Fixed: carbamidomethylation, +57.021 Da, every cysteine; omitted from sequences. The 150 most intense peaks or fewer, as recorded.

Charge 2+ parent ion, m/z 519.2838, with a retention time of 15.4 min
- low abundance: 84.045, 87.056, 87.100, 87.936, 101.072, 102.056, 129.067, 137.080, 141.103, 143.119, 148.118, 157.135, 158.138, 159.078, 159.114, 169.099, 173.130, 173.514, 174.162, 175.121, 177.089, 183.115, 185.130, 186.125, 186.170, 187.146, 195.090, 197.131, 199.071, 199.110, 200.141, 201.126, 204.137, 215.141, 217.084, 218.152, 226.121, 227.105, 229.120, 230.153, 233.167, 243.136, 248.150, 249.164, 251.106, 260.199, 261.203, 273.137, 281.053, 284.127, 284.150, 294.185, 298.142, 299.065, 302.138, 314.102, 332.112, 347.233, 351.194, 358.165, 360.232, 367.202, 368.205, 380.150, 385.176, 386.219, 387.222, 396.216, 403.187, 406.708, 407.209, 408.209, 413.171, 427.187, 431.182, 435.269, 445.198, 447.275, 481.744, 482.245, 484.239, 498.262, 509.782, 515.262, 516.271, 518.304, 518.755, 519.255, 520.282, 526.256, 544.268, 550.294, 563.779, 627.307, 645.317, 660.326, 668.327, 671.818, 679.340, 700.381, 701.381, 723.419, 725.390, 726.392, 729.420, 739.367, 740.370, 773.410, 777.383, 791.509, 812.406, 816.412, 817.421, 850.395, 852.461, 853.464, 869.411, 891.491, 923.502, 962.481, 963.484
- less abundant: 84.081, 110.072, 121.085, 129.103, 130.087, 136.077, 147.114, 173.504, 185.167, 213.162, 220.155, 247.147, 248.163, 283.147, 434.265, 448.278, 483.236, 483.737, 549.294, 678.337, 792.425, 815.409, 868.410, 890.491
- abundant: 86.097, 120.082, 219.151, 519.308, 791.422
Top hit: FVLEDSVTK
Match probability: 0.99
Calculated mass: 1036.5441 Da
Precursor error: +8.6 ppm
Bond coverage: 8 of 8
Protein match: Ribosome assembly protein SQT1 (SQT1, P35184)
Species: Saccharomyces cerevisiae
Matched peaks: 84.045 immonium E-H2O | 84.081 immonium K-NH3 | 86.097 immonium L/I | 87.100 immonium L/I iso1 | 102.056 immonium E | 120.082 immonium F | 121.085 immonium F iso1 | 129.103 y_1-H2O | 130.087 y_1-NH3 | 147.114 y_1 | 148.118 y_1 iso1 | 173.130 internal-VT-CO | 183.115 internal-VT-H2O | 185.167 internal-VL-CO | 186.170 internal-VL-CO iso1 | 201.126 internal-VT | 213.162 internal-VL | 215.141 internal-LE-CO | 219.151 a_2 | 220.155 a_2 iso1 | 230.153 y_2-H2O | 243.136 internal-LE | 247.147 b_2 | 248.150 b_2 iso1 | 248.163 y_2 | 249.164 y_2 iso1 | 284.127 internal-DSV-H2O | 302.138 internal-DSV | 314.102 internal-EDS-H2O | 332.112 internal-EDS | 347.233 y_3 | 358.165 internal-LED | 360.232 b_3 | 396.216 y_7++ | 403.187 internal-DSVT | 431.182 internal-EDSV | 434.265 y_4 | 435.269 y_4 iso1 | 445.198 internal-LEDS | 549.294 y_5 | 550.294 y_5 iso1 | 660.326 y_6-H2O | 678.337 y_6 | 679.340 y_6 iso1 | 773.410 y_7-H2O | 791.422 y_7 | 792.425 y_7 iso1 | 890.491 y_8 | 891.491 y_8 iso1

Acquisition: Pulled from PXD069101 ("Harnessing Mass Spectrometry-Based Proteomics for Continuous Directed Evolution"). The sample was sourced from Saccharomyces cerevisiae. Sample conditions: method: nano C18 LC, Orbitrap Fusion DDA, label-free. Protein cleavage by trypsin. Peptides were fragmented with HCD.